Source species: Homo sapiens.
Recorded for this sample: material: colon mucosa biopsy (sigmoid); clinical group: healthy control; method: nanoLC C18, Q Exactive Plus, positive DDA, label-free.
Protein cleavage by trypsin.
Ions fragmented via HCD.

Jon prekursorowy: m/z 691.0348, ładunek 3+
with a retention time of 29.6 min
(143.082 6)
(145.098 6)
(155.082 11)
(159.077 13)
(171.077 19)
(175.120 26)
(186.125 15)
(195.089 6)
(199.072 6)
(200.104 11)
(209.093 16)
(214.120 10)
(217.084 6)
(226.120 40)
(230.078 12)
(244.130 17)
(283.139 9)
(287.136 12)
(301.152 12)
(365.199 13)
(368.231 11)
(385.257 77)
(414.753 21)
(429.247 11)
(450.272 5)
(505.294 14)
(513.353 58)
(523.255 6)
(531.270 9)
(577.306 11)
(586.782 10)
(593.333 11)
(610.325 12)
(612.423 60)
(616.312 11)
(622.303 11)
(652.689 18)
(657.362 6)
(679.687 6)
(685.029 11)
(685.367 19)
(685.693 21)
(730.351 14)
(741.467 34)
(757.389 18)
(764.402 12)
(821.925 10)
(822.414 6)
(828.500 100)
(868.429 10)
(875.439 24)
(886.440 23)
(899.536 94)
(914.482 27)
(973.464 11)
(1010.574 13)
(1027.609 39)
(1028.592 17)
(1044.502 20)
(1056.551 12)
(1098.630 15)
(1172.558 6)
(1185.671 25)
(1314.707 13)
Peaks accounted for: 159.077 is SA internal; 175.120 is y1; 186.125 is KG internal; 199.072 is ES-H2O internal; 200.104 is AQ internal; 214.120 is NV internal; 217.084 is ES internal; 226.120 is b2-H2O; 230.078 is DN internal; 244.130 is b2; 283.139 is b3-H2O; 287.136 is SAQ internal; 301.152 is b3; 368.231 is y3-NH3; 385.257 is y3; 414.753 is y7 2+; 429.247 is b4; 450.272 is y8 2+; 505.294 is y9-H2O 2+; 513.353 is y4; 586.782 is b11 2+; 593.333 is y11 2+; 612.423 is y5; 622.303 is b12 2+; 652.689 is y18 3+; 685.029 is parent-H2O 3+; 685.367 is parent-NH3 3+; 741.467 is y6; 757.389 is b7; 821.925 is y15 2+; 828.500 is y7; 868.429 is b8-H2O; 886.440 is b8; 899.536 is y8; 914.482 is y17 2+; 973.464 is b9; 1010.574 is y9-NH3; 1044.502 is b10; 1098.630 is y10; 1172.558 is b11; 1185.671 is y11; 1314.707 is y12
Possible peptides: {"DKGKDNVESAQASEVKPLR": "99%"}
Modified residues: none
Chemical formula: C86H147N27O32
Calculated monoisotopic mass: 2070.0705 Da
Bonds covered: 15 of 18
Protein match: Cadherin-17 (CDH17, Q12864)
Precursor neutral mass: 2070.083 Da
Residues whose order the peaks leave open: D5-V7, P17-L18